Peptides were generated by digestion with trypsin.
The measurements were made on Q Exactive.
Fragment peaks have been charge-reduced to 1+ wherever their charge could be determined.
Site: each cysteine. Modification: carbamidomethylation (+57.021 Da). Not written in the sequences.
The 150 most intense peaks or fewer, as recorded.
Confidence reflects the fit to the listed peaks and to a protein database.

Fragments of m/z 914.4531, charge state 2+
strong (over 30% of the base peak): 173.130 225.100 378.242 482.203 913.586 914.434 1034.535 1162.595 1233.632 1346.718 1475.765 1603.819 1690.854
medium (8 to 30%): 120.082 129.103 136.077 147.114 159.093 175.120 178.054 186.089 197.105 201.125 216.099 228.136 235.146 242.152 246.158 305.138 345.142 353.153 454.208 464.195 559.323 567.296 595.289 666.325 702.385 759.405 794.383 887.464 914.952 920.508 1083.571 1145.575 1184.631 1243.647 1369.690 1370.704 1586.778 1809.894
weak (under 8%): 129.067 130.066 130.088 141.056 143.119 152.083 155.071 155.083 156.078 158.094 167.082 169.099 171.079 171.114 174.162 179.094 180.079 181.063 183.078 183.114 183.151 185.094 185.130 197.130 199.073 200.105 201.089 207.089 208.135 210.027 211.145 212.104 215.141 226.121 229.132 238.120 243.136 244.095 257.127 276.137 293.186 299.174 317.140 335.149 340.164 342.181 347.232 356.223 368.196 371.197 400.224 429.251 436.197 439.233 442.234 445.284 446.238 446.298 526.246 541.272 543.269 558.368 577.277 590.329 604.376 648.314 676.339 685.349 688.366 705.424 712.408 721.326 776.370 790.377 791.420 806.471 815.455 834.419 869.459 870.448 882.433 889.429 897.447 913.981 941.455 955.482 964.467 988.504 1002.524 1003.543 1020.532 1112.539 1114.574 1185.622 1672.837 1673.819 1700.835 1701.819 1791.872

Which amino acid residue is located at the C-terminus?
Residue: arginine (R).

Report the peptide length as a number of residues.
A total of 16 residues.

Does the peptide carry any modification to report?
No reportable modification.

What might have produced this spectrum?
HSQEIAQFQAELAEAR, secure

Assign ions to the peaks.
120.08 is immonium F; 158.09 is y1-NH3; 175.12 is y1; 183.08 is internal AE-H2O; 185.13 is internal IA; 197.11 is a2; 200.11 is internal AQ; 201.09 is internal AE; 207.09 is b2-H2O; 215.14 is internal EI-CO; 216.10 is internal SQ; 225.10 is b2; 229.13 is y2-NH3; 243.14 is internal EI; 246.16 is y2; 276.14 is internal QF; 335.15 is b3-H2O; 345.14 is internal SQE; 371.20 is internal QEI; 442.23 is internal QEIA; 446.24 is y4; 454.21 is a4; 464.20 is b4-H2O; 482.20 is b4; 559.32 is y5; 567.30 is a5; 577.28 is b5-H2O; 595.29 is b5; 648.31 is b6-H2O; 666.33 is b6; 688.37 is y6; 759.41 is y7; 776.37 is b7-H2O; 794.38 is b7; 869.46 is y8-H2O; 887.46 is y8; 941.46 is b8; 1034.54 is y9; 1145.58 is y10-NH3; 1162.60 is y10; 1233.63 is y11; 1346.72 is y12; 1475.77 is y13; 1603.82 is y14; 1672.84 is y15-H2O; 1673.82 is y15-NH3; 1690.85 is y15